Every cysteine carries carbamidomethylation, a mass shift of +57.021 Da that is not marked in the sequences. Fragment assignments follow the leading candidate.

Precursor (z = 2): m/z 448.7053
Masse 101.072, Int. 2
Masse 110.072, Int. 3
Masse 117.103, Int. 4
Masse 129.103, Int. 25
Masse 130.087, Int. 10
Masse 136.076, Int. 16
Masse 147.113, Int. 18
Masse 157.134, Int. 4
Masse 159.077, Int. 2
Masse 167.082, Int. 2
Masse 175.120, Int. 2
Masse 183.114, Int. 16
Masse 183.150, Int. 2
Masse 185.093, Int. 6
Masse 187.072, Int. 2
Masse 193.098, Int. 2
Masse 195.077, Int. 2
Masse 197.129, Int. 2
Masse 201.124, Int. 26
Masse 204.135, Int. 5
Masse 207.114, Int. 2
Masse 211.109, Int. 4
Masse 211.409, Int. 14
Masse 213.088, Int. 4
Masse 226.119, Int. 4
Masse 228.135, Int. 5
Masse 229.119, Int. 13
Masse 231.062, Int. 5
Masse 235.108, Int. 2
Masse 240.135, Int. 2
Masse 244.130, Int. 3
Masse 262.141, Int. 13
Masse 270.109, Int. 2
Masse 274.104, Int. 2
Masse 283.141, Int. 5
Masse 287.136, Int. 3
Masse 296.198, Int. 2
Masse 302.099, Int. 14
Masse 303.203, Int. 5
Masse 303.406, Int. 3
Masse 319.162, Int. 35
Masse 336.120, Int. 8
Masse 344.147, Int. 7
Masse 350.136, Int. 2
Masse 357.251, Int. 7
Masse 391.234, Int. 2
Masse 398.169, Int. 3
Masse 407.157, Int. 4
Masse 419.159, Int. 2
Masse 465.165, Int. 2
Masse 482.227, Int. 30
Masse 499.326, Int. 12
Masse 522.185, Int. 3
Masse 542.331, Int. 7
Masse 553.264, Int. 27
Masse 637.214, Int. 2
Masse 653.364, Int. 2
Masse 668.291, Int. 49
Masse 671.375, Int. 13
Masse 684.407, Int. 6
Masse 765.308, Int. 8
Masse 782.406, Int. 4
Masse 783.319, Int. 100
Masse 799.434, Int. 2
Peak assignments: 147.113 [y1]; 262.141 [y2]; 319.162 [y3]; 482.227 [y4]; 553.264 [y5]; 668.291 [y6]; 783.319 [y7]; 229.119 [b2]; 344.147 [b3]; 129.103 [y1-H2O]; 130.087 [y1-NH3]; 244.130 [y2-H2O]; 765.308 [y7-H2O]; 211.109 [b2-H2O]; 201.124 [a2]; 159.077 [DA-CO internal]; 187.072 [DA internal]; 207.114 [AY-CO internal]; 231.062 [DD internal]; 235.108 [AY internal]; 302.099 [DDA internal]; 336.120 [YGD internal]; 350.136 [DAY internal]; 407.157 [DAYG internal]; 465.165 [DDAY internal]; 136.076 [immonium Y]
Interpretation: IDDAYGDK (99%)
Mods: none | Calculated monoisotopic mass: 895.3923 Da | Precursor error: +4.1 ppm | Explained intensity: 72% | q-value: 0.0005 | Protein: Glycine cleavage system P protein (Gldc, Q9VH09) | Position in protein: 965-972 | Residues the ladder does not order: none
Probable co-eluting peptide: DPGQPVVGK/2 at m/z 448.75, with 204.135 [y2]; 213.088 [b2]; 270.109 [b3]; 303.203 [y3]; 398.169 [b4]; 499.326 [y5]; 684.407 [y7]

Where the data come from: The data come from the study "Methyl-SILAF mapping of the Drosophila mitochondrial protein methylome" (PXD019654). The origin of the sample is Drosophila melanogaster. Digestion was done with trypsin. Ion dissociation was performed by HCD.